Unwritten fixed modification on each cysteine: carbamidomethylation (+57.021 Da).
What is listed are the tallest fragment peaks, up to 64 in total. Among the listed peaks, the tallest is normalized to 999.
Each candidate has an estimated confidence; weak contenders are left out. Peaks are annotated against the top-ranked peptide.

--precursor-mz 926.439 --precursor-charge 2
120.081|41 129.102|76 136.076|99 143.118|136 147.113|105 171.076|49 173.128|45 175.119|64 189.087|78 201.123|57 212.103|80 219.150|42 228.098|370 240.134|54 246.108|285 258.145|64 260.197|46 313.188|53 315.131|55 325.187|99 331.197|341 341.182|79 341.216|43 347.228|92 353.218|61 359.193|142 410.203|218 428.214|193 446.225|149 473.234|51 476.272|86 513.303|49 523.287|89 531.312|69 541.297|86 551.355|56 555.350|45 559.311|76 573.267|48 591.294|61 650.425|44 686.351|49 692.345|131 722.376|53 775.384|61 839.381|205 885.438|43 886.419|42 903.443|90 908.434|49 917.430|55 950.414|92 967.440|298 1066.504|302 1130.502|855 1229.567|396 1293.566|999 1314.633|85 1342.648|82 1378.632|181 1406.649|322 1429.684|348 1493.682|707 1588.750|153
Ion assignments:
ion	m/z
y(1) +K	147.113
y(2) +L	260.197
y(3) +S	347.228
y(4) +E	476.272
y(5) +D	591.294
y(6) +T	692.345
y(7) +M(ox)	839.381
y(8) +Q	967.440
y(9) +Y	1130.502
y(10) +Y	1293.566
y(11) +L	1406.649
y(12) +S	1493.682
b(2) +ST	189.087
b(3) +G	246.108
b(4) +I	359.193
b(5) +S	446.225
b(6) +L	559.311
b(7) +Y	722.376
b(8) +Y	885.438
y(1)-H2O	129.102
y(7)-CH4SO	775.384
y(8)-CH4SO	903.443
y(8)-NH3	950.414
y(9)-CH4SO	1066.504
y(10)-CH4SO	1229.567
y(11)-CH4SO	1342.648
y(12)-CH4SO	1429.684
y(13)-H2O	1588.750
b(2)-H2O	171.076
b(3)-H2O	228.098
b(4)-H2O	341.182
b(5)-H2O	428.214
b(6)-H2O	541.297
a(4)	331.197
a(6)	531.312
precursor-H2O²⁺	917.430
internal-IS-CO	173.128
internal-IS	201.123
internal-GIS-H2O	240.134
internal-GIS	258.145
immonium Y	136.076
Candidate sequences:
- STGISLYYQM(ox)TDESLK	0.99
Chemical formula: C80H126N18O30S; Explained intensity: 82%; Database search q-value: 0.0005; Neutral mass: 1850.863 Da; Order taken from the database: S1-T2

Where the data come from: Sample organism: Nicotiana benthamiana. Sample conditions: material: leaf nuclear fractions and isolated Cajal bodies; extract: fluorescence-activated sorted nuclei and particles, crosslink reversed; method: label-free, Orbitrap Exploris 480, top20 HCD; pooled peak list. For digestion, trypsin was used. The software merged each recognised isotope cluster into one peak at charge 1.